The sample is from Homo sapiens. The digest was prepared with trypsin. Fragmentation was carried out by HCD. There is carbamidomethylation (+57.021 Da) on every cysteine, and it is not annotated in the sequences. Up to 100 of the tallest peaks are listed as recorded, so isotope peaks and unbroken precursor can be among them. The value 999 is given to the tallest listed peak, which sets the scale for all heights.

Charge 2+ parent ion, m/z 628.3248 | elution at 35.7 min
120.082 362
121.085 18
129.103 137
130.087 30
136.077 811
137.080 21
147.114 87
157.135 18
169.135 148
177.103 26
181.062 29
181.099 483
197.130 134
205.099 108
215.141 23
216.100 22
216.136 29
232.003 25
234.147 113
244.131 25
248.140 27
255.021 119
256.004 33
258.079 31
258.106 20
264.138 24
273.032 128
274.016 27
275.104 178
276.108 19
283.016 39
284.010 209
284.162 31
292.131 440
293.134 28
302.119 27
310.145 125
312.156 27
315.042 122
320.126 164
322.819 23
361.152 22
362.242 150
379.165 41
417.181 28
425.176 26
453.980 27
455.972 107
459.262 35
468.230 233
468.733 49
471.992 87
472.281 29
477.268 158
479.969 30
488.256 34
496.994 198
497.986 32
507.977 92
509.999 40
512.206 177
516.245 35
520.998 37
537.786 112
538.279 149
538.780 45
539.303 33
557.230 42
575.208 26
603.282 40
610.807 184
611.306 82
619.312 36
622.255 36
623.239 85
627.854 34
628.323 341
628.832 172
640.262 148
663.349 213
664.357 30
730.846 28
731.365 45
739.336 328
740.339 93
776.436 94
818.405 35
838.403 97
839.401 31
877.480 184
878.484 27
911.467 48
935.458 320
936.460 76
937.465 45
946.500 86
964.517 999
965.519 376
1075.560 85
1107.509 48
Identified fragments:
147.114  y1
234.147  y2
362.242  y3
477.268  y4
663.349  y5
776.436  y6
877.480  y7
964.517  y8
292.131  b2
379.165  b3
129.103  y1-H2O
130.087  y1-NH3
216.136  y2-H2O
459.262  y4-H2O
946.500  y8-H2O
1075.560  y9-NH3
537.786  y9-H2O 2+
538.279  y9-NH3 2+
275.104  b2-NH3
361.152  b3-H2O
264.138  a2
619.312  p-H2O 2+
628.323  p 2+
197.130  internal TL-H2O
215.141  internal TL
216.100  internal QS
244.131  internal DK
488.256  internal STLW
516.245  internal TLWD
136.077  Imm-Y
137.080  Imm-Y isotope
276.108  b2-NH3 isotope
293.134  b2 isotope
538.780  y9-NH3 2+ isotope
664.357  y5 isotope
878.484  y7 isotope
965.519  y8 isotope
Proposed peptides:
#1 YQSTLWDKSK: 0.99
Elemental formula: C57H86N14O18
Bond coverage: 8 of 9
Source protein: tRNA-dihydrouridine(20) synthase [NAD(P)+]-like (DUS2, Q9NX74)
Residues: 410-419
Precursor neutral mass: 1254.635 Da
Residues whose order the peaks leave open: Y1-Q2